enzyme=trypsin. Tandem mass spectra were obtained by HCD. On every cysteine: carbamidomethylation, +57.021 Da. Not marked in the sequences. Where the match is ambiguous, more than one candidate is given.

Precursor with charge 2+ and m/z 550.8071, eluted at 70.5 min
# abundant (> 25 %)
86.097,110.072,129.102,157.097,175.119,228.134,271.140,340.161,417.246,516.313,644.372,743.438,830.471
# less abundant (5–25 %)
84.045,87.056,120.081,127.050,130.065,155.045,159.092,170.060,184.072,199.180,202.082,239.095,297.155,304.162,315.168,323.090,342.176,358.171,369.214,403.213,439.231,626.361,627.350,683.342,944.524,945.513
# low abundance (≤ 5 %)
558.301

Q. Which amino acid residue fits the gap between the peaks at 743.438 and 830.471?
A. The separation is 87.033, consistent with serine (S) at residue mass 87.032.

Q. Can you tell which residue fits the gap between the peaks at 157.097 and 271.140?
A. Measured gap 114.043 versus residue mass 114.043: a match to asparagine (N).

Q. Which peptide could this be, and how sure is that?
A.
* [+43.0058]-LNSVQVLER | confident, 99%

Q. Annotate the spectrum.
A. 86.097 -> L/I immonium; 644.372 -> y5+; 129.102 -> a1+; 157.097 -> b1+; 340.161 -> b3-H2O+; 175.119 -> y1+; 516.313 -> y4+; 417.246 -> y3+; 830.471 -> y7+; 228.134 -> VQ internal; 743.438 -> y6+; 271.140 -> b2+; 944.524 -> y8+; 304.162 -> y2+; 439.231 -> b4-H2O+; 297.155 -> SVQ-H2O internal; 358.171 -> b3+; 87.056 -> N immonium; 627.350 -> y5-NH3+; 84.045 -> E-H2O immonium; 202.082 -> NS internal; 626.361 -> y5-H2O+; 184.072 -> NS-H2O internal; 315.168 -> SVQ internal